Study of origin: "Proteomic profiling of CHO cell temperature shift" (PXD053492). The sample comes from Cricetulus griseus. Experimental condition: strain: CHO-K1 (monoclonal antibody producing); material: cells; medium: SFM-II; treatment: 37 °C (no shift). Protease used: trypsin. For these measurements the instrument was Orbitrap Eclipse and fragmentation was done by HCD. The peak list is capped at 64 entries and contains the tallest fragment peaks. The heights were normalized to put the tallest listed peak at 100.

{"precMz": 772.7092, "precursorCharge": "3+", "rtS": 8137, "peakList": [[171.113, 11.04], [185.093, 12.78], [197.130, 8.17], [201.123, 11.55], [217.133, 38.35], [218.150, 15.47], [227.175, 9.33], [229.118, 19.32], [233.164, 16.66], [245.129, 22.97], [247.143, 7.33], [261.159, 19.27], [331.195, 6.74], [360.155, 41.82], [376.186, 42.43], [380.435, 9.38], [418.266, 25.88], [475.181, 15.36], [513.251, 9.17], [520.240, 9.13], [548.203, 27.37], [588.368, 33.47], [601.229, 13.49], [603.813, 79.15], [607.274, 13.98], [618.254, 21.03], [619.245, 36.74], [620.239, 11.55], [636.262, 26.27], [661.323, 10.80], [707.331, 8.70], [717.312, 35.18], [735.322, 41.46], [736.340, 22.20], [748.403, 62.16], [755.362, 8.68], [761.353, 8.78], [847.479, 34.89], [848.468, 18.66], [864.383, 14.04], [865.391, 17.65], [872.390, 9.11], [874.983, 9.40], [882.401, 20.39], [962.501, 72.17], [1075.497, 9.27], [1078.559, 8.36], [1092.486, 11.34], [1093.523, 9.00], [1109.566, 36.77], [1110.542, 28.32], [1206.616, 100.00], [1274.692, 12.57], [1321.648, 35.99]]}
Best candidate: QSSFDAVFLDPFDVC[Carbamidomethyl]GLTVAK [99%]
PTMs: carbamidomethylation on C15; Error: -3.7 ppm; Intensity explained: 68%; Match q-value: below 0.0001; Neutral mass: 2315.106 Da; Order not shown by the fragments: Q1-A6, V7-F8, G16-L17, T18-V19, A20-K21
Fragment assignments: 171.113 (internal-AV) | 201.123 (y2-NH3) | 217.133 (internal-PF-CO) | 218.150 (y2) | 229.118 (internal-LD) | 233.164 (internal-FL-CO) | 245.129 (internal-PF) | 247.143 (internal-VF) | 261.159 (internal-FL) | 360.155 (internal-DPF) | 376.186 (internal-FLD) | 418.266 (y4) | 475.181 (internal-DPFD) | 548.203 (b5-NH3) | 588.368 (y6) | 603.813 (y11++) | 618.254 (b6-H2O) | 636.262 (b6) | 661.323 (y12++) | 748.403 (y7) | 847.479 (y8) | 864.383 (b8-H2O) | 882.401 (b8) | 962.501 (y9) | 1109.566 (y10) | 1206.616 (y11) | 1321.648 (y12)